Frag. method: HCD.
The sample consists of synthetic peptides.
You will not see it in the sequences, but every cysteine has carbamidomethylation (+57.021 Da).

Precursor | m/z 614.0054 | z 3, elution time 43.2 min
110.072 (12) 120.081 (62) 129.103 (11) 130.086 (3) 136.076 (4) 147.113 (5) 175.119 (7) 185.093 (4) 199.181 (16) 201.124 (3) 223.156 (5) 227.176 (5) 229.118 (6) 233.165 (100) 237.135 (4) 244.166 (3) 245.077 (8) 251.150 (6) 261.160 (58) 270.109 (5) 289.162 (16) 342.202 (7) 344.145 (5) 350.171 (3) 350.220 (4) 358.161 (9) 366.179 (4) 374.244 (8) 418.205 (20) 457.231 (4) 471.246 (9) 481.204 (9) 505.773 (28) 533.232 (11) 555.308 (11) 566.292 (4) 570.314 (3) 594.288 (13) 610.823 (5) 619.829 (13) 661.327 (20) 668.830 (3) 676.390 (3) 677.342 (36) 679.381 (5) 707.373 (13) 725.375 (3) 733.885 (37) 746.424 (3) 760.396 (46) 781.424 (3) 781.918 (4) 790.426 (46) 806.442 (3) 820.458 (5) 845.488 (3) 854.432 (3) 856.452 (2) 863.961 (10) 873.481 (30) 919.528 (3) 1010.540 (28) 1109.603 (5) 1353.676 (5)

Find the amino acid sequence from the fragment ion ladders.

The neutral mass calculated from the precursor m/z 614.0054 and charge 3+ is 1838.994 Da.

From a start of water plus a proton (19.018), the y ions read from the C-terminal end:
y1 175.119: +156.101 = R
y2 289.162: +114.043 = N
y3 418.205: +129.043 = E
y4 533.232: +115.027 = D
y5 661.327: +128.095 = K
y6 760.396: +99.069 = V
y7 873.481: +113.085 = L/I
y8 1010.540: +137.059 = H
y9 1109.603: +99.063 = V
y11 1353.676: +244.073 = a gap consistent with D + E, or M(+15.99) + P
Taking the last y ion from MH+ leaves 486.33 = a stretch of undetermined residues

b ladder from the N-terminus, baseline proton = 1.007:
b2 261.160: +260.153 = a gap consistent with F + L/I
b3 374.244: +113.084 = L/I

From b 374.244, y 1353.676 and the neutral mass: 113.09 = L/I

Sequence with mass gaps: {260.153}LL{244.073}VHLVKDENR. Each L may be isoleucine.

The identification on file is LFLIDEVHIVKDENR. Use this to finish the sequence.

260.153 = LF (calculated 260.152)
244.073 = DE (calculated 244.070)
Peptide mass: 1838.989 Da (calculated).

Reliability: confident
Matched peaks:
175.119,y1 +R
289.162,y2 +N
418.205,y3 +E
533.232,y4 +D
661.327,y5 +K
760.396,y6 +V
873.481,y7 +I
1010.540,y8 +H
505.773,y8^2
1109.603,y9 +V
555.308,y9^2
619.829,y10^2 +E
1353.676,y11 +D
677.342,y11^2
733.885,y12^2 +I
790.426,y13^2 +L
863.961,y14^2 +F
261.160,b2 +LF
374.244,b3 +L
856.452,y7-17
610.823,y10-18^2
668.830,y11-17^2
725.375,y12-17^2
781.424,y13-18^2
781.918,y13-17^2
233.165,a2
199.181,internal LI-28
201.124,internal ID-28
223.156,internal HI-28
227.176,internal LI
229.118,internal ID
237.135,internal VH
245.077,internal DE
251.150,internal HI
342.202,internal LID
344.145,internal DEV
350.220,internal VHI
358.161,internal IDE
366.179,internal EVH
457.231,internal IDEV
471.246,internal LIDE
481.204,internal DEVH
110.072,Imm-H
120.081,Imm-F